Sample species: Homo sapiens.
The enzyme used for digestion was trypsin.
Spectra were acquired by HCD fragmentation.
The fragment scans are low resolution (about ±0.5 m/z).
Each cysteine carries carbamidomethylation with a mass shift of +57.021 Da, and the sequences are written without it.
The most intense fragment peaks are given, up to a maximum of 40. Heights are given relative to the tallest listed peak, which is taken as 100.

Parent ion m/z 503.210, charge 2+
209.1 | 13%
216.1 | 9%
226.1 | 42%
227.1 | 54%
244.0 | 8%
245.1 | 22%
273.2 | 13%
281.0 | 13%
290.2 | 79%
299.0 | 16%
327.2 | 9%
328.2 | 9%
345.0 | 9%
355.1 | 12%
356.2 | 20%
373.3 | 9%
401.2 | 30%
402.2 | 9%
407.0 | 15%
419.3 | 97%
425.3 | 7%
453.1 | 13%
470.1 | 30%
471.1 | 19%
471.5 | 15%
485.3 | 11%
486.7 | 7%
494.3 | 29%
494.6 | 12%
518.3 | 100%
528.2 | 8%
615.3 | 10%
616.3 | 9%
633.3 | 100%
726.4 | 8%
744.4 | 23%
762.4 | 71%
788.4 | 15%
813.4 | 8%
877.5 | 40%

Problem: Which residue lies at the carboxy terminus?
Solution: R, arginine.

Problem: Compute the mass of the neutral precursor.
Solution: 1004.405 Da, where the mass equals 2 times (m/z − 1.00728).

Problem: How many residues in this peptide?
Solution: 8 residues in total.

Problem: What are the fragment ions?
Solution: 290.2: y2 +DR, 419.3: y3 +E, 518.3: y4 +V, 633.3: y5 +D, 762.4: y6 +E, 877.5: y7 +D, 244.0: b2 +QD, 273.2: y2-NH3, 401.2: y3-H2O, 615.3: y5-H2O, 744.4: y6-H2O, 226.1: b2-H2O, 227.1: b2-NH3, 355.1: b3-H2O, 356.2: b3-NH3, 470.1: b4-H2O, 813.4: b7-H2O, 216.1: a2, 494.3: parent-H2O^2

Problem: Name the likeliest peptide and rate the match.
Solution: QDEDVEDR
Conf.: 99%
Other candidates: none in contention

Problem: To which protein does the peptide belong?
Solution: Partitioning defective 3 homolog (PARD3, Q8TEW0), residues 1166 to 1173.